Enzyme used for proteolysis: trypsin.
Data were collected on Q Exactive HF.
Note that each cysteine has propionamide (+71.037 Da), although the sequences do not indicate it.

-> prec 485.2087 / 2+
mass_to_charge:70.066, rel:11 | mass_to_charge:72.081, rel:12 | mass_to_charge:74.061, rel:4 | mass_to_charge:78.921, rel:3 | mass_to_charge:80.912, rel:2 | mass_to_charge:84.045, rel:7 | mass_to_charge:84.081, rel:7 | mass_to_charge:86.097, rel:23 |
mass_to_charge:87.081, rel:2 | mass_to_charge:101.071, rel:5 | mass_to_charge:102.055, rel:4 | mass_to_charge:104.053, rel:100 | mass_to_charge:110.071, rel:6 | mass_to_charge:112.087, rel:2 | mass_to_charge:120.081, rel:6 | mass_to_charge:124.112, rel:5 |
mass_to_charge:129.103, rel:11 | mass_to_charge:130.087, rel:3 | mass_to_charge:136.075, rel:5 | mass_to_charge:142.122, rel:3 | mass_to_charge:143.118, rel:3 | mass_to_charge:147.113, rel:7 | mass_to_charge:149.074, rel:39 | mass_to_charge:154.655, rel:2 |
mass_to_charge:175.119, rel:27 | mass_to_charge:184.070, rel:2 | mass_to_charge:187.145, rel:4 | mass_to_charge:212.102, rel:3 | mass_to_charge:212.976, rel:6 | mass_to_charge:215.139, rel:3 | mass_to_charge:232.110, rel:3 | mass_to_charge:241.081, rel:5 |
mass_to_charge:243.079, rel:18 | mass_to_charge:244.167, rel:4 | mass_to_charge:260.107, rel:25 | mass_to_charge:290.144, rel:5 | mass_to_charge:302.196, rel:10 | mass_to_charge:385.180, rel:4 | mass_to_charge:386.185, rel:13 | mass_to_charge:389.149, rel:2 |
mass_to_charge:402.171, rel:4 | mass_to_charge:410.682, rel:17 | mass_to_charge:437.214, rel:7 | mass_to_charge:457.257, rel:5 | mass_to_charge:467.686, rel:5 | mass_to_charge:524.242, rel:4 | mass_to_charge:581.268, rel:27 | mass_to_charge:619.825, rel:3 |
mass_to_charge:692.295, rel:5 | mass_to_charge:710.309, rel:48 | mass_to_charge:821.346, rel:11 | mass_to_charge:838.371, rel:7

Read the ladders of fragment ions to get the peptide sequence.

The precursor has m/z 485.2087 and charge 2+, which gives a neutral mass of 968.403 Da.

y series read C-terminus first; origin at water plus a proton (19.018):
y1 175.119: +156.101 = R
y2 290.144: +115.025 = D
y3 437.214: +147.070 = F
y4 524.242: +87.028 = S
y5 581.268: +57.026 = G
y6 710.309: +129.041 = E
y7 838.371: +128.062 = Q
Between the last y ion and the whole peptide (MH+): 131.04 = M

b ions, from the N-terminus, starting at a proton (1.007):
b2 260.107: +259.100 = a gap consistent with M + Q
b3 389.149: +129.042 = E

So the match is MQEGSFDR, and its mass works out to 968.402 Da.

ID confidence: 99%
Interpreted peaks:
mz,ion
84.05,imm. E-H2O
101.07,imm. Q
102.06,imm. E
104.05,imm. M
112.09,imm. R-NH3
120.08,imm. F
175.12,y1
232.11,a2
243.08,b2-NH3
260.11,b2
290.14,y2
389.15,b3
410.68,y7-H2O++
437.21,y3
524.24,y4
581.27,y5
692.30,y6-H2O
710.31,y6
821.35,y7-NH3
838.37,y7